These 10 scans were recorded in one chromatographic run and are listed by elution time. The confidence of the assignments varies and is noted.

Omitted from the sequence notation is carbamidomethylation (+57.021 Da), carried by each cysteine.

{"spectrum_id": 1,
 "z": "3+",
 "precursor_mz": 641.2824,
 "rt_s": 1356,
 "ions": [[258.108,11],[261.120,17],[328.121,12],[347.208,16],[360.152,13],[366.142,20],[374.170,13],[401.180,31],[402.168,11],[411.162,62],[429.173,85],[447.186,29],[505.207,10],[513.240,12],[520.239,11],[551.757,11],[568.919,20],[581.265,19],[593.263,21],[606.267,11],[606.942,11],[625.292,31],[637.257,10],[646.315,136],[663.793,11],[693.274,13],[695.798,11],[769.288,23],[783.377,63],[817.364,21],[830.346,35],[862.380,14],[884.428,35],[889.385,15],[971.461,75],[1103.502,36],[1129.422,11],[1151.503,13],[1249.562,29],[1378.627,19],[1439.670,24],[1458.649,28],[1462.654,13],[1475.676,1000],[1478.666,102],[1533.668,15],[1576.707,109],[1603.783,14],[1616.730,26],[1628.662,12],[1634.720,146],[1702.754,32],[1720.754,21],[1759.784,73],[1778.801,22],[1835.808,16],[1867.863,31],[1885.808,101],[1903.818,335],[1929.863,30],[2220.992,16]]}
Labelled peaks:
b5-18 328.121
y3 347.208
int PEF 374.170
b6-18 429.173
b6 447.186
y10^2 551.757
y11^2 625.292
y6 646.315
y7 783.377
y15^2 817.364
y8 884.428
y17^2 889.385
y9 971.461
y11 1249.562
y12 1378.627
y13-17 1458.649
y13 1475.676
y14 1576.707
y15-17 1616.730
b17-18 1628.662
y16-18 1702.754
y16 1720.754
y17-18 1759.784
Sequence: SGGSGTPEFMSTHPSDATR
P(correct): 99%
Runners-up: n/a

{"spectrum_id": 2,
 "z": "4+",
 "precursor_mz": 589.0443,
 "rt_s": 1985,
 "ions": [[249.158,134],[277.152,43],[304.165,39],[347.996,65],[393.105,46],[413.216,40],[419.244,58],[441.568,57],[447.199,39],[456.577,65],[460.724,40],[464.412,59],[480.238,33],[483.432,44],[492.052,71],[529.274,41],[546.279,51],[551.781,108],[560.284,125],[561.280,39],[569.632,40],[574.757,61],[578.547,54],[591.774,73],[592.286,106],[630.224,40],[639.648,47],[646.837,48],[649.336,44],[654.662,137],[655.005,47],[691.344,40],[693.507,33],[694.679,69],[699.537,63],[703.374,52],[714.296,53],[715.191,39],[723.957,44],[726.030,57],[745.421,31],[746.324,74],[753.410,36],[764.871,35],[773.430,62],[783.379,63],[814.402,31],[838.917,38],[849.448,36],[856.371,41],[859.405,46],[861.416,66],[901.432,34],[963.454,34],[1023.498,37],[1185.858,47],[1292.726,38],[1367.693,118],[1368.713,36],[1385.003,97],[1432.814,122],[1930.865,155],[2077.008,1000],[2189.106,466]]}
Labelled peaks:
a2 249.158
b2 277.152
y3 413.216
y10^2 591.774
y17^3 654.662
y6 746.324
y7 859.405
y18 2077.008
Sequence: YLDGNREPIISHVISMDHEK
P(correct): 90%
Runners-up: n/a

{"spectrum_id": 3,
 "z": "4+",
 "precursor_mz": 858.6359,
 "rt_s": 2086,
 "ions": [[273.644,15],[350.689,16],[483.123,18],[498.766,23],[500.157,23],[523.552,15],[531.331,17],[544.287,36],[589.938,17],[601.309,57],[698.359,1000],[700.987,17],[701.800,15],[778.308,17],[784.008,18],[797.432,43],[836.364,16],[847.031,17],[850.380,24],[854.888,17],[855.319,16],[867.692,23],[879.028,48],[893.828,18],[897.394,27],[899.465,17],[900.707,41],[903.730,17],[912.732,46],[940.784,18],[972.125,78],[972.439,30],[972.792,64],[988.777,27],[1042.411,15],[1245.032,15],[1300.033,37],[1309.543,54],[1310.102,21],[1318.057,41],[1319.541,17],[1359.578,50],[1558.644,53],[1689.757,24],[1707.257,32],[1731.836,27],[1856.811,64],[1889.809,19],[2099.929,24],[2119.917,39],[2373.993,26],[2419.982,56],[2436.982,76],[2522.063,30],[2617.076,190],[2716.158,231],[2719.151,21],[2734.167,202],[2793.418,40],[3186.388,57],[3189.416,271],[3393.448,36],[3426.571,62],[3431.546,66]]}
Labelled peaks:
b5-18 500.157
y5 544.287
y6 601.309
y7 698.359
y8 797.432
b16-17^2 836.364
b24^3 879.028
y27^3 972.125
b24-17^2 1309.543
b24^2 1318.057
b15-17 1558.644
y17 1856.811
b22-17 2419.982
b22 2436.982
b24-18 2617.076
b25-18 2716.158
b25 2734.167
Sequence: ENGGCPFLDADKDGVLDKDDDCPTVPGPASNR
P(correct): 60%
Runners-up: other [40%]

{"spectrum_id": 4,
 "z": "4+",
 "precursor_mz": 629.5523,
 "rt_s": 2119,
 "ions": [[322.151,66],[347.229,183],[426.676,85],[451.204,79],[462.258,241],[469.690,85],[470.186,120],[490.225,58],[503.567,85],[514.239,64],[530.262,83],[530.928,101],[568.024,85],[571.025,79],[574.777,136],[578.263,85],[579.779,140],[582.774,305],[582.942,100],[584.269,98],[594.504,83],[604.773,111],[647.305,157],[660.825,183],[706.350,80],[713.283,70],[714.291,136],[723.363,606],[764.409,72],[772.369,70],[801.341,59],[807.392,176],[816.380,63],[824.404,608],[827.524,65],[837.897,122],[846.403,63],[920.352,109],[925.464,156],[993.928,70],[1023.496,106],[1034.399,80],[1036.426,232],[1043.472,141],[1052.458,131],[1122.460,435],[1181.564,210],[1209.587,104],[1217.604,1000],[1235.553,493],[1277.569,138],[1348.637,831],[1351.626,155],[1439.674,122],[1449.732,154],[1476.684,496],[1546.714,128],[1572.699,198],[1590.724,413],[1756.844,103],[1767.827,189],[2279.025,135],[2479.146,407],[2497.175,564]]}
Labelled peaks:
b3 322.151
y3 347.229
y4 462.258
y6-17 706.350
b6 713.283
y6 723.363
y7-17 807.392
y7 824.404
b16^2 846.403
y8 925.464
b11 1122.460
b12 1235.553
b13 1348.637
b14 1476.684
b15-18 1572.699
b15 1590.724
Sequence: SPHEFDAGGHSLLQNTTNFDISK
P(correct): 99%
Runners-up: n/a

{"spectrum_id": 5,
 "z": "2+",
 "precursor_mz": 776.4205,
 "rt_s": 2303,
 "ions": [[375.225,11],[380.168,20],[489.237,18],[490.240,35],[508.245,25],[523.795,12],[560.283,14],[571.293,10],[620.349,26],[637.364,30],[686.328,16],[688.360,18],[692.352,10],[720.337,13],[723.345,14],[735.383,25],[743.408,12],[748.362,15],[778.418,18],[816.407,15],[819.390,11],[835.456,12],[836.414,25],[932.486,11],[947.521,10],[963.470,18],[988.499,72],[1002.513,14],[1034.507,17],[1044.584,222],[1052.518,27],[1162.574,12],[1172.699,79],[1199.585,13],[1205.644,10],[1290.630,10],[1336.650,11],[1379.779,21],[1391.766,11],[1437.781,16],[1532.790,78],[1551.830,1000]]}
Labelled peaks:
b3 380.168
b4-18 490.240
y5 620.349
y11^2 637.364
y6 735.383
b8 932.486
y8 947.521
y9 1044.584
y10 1172.699
precursor 1551.830
Sequence: FMTKPLVDQGIFR
P(correct): 99%
Runners-up: n/a
Probably mixed in: QFLQAFQSPEVEK (2+, m/z 775.90): y3 375.225, y7 816.407, y8 963.470, y9 1034.507, y10 1162.574

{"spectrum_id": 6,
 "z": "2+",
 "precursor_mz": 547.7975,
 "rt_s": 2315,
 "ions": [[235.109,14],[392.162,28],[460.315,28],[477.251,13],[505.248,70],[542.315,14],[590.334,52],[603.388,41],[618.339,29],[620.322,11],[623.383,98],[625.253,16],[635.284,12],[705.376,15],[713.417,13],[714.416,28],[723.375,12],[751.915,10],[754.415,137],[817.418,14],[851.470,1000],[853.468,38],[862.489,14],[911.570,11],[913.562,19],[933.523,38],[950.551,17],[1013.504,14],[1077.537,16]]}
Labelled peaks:
int PMY 392.162
y4 460.315
int PMYL 505.248
y5 623.383
b6 635.284
y6 754.415
y7 851.470
y8-17 933.523
y8 950.551
Sequence: SGVPMYLLSK
P(correct): 99%
Runners-up: n/a

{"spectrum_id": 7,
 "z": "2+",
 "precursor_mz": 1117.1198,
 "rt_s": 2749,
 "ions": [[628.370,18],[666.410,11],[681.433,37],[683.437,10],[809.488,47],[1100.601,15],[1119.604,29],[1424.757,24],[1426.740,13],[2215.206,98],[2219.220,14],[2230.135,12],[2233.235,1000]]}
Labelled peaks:
y6 628.370
b7 681.433
b8 809.488
y14 1424.757
precursor 2233.235
Sequence: QGVIGLIQPGLQGEQSPGLSVR
P(correct): 60%
Runners-up: other [40%]

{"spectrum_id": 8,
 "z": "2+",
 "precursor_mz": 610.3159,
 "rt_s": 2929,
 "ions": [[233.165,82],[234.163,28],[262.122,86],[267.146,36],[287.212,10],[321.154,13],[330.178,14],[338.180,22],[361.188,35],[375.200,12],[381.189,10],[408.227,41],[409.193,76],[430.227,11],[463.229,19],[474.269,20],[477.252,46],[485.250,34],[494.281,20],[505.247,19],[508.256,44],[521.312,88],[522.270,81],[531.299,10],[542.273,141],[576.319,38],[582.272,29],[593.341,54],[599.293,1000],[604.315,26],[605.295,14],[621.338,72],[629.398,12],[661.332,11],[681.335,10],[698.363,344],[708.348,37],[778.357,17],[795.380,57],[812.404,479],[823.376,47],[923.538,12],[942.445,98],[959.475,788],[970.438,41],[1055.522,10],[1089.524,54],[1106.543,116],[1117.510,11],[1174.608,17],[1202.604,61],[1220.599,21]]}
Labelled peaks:
a2 233.165
y2-17 321.154
y2 338.180
int FNV 361.188
b3 408.227
y3 485.250
b4-17 505.247
int FFNV 508.256
b4 522.270
y4 542.273
y5-17 582.272
a5 593.341
y5 599.293
b5-17 604.315
b5 621.338
b6-17 661.332
y6-17 681.335
y6 698.363
y7-17 795.380
y7 812.404
y8-17 942.445
y8 959.475
y9-17 1089.524
y9 1106.543
Sequence: LFFNVGGFYR
P(correct): 99%
Runners-up: n/a

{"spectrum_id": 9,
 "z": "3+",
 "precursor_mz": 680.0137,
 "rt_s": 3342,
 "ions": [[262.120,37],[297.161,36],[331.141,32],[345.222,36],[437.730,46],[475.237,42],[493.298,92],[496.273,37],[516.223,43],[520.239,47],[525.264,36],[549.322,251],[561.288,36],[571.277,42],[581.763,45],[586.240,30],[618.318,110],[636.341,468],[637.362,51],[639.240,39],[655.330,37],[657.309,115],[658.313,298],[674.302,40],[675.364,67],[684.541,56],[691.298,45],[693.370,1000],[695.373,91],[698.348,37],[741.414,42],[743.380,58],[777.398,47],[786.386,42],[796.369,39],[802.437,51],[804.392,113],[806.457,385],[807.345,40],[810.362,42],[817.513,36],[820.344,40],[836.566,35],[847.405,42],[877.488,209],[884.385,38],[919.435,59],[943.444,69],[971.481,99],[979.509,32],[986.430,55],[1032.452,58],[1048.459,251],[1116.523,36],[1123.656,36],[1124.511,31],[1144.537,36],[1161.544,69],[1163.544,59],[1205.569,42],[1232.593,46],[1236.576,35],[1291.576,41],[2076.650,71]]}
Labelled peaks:
b2 262.120
b3-18 331.141
y3 345.222
y5 549.322
y6 636.341
y7-18 675.364
b6 691.298
y7 693.370
b7-18 786.386
b7 804.392
y8 806.457
y9 877.488
b9 1048.459
b10-17 1144.537
b10 1161.544
b11 1232.593
Sequence: FNSLNDLDEIALGSGFGLR
P(correct): 99%
Runners-up: n/a

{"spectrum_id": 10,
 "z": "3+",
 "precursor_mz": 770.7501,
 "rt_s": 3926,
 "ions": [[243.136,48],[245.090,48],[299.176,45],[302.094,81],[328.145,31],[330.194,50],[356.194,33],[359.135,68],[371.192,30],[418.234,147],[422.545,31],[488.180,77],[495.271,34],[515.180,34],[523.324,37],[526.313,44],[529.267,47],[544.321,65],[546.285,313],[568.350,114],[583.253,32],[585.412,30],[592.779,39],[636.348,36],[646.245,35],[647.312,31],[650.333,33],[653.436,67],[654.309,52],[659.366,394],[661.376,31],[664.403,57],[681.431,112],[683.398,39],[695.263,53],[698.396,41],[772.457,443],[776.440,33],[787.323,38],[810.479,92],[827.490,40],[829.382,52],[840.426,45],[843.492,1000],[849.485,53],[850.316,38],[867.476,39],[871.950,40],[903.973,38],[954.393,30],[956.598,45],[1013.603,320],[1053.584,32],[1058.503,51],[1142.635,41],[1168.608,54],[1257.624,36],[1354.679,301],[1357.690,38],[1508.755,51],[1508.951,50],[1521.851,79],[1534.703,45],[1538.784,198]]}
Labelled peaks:
int IE 243.136
y6^2 330.194
int GIGQ 356.194
int GWD 359.135
int EGIA 371.192
y4 418.234
int EGWD 488.180
y5-17 529.267
y5 546.285
b6 568.350
a7 653.436
y6 659.366
b7-17 664.403
b7 681.431
y7 772.457
b8 810.479
y8 843.492
b9-18 849.485
y16^2 871.950
y10 1013.603
b10 1053.584
y11 1142.635
b11 1168.608
b13 1354.679
b15 1538.784
Sequence: LGIGQVIEGWDEGIALLQVGDK
P(correct): 99%
Runners-up: n/a

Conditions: Source species: Flavobacterium johnsoniae. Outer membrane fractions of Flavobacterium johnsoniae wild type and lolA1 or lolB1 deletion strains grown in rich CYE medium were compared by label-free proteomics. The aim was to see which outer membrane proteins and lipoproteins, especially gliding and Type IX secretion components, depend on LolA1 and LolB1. Proteolytic enzyme: trypsin. Measurements were performed with timsTOF Pro as the instrument.